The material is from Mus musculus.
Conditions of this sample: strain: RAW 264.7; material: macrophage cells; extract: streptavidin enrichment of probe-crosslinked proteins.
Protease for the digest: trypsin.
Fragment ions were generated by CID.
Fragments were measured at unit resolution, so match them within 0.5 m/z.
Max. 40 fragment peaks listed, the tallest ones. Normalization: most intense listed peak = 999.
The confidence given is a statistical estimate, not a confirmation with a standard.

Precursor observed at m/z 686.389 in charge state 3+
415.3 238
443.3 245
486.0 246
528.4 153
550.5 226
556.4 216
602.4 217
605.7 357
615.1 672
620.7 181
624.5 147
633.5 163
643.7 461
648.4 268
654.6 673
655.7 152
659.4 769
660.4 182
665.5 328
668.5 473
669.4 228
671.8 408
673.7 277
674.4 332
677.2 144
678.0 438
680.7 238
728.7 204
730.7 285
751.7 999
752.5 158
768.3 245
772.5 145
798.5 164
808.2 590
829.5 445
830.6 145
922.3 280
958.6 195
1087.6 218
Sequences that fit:
1. ITDIIGK(+229.16)EEGLGAENLR (confidence 0.99)
Formula: C86[13C]4H154N23[15N]O30
Theoretical neutral mass: 2056.1367 Da
Share of listed intensity explained: 57%
Bond coverage: 9 of 16
Protein's organism: Mus musculus
Neutral mass: 2056.145 Da
Fragment matches:
415.3 238 y8^2+ or a4
443.3 245 b4
486.0 246 b7^2+
528.4 153 a5
550.5 226 b8^2+
556.4 216 b5
602.4 217 y5
605.7 357 unassigned
615.1 672 b9^2+
620.7 181 unassigned
624.5 147 unassigned
633.5 163 unassigned
643.7 461 b10^2+
648.4 268 unassigned
654.6 673 unassigned
655.7 152 unassigned
659.4 769 y6
660.4 182 y6 M+1
665.5 328 unassigned
668.5 473 unassigned
669.4 228 unassigned
671.8 408 unassigned
673.7 277 unassigned
674.4 332 unassigned
677.2 144 unassigned
678.0 438 unassigned
680.7 238 precursor-18^3+
728.7 204 b12^2+
730.7 285 unassigned
751.7 999 y12^2+
752.5 158 unassigned
768.3 245 unassigned
772.5 145 y7
798.5 164 unassigned
808.2 590 y13^2+
829.5 445 y8
830.6 145 y8 M+1
922.3 280 y15^2+
958.6 195 y9
1087.6 218 y10